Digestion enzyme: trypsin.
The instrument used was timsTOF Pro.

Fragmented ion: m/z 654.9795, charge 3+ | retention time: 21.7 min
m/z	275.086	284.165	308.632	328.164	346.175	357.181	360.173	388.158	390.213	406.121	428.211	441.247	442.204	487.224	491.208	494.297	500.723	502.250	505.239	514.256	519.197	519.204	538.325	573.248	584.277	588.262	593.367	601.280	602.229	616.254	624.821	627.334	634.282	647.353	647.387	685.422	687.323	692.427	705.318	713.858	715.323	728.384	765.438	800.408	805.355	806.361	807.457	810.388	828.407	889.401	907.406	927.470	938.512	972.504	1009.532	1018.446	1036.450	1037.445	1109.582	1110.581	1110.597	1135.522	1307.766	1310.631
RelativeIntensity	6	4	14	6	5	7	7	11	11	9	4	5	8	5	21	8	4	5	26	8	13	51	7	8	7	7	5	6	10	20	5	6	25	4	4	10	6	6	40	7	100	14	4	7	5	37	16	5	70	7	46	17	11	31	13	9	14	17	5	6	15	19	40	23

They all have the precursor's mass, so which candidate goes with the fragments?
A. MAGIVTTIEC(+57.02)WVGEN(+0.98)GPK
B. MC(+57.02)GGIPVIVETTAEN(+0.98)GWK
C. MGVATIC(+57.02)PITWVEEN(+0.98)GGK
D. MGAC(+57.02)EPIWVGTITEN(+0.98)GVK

Option B. Matches (b and y ions) = 0 for A, 14 for B, 0 for C and 0 for D.

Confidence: secure
Peak assignments:
y3: 390.213
b4: 406.121
a5: 491.208
y4: 505.239
b5: 519.204
int. PVIVE: 538.325
a6: 588.262
b6: 616.254
y5: 634.282
y6: 705.318
y13-H2O++: 713.858
b7: 715.323
a8: 800.408
y7: 806.361
b8-H2O: 810.388
b8: 828.407
y8-H2O: 889.401
y8: 907.406
b9: 927.470
y9-H2O: 1018.446
y9: 1036.450
y9 iso1: 1037.445
y10: 1135.522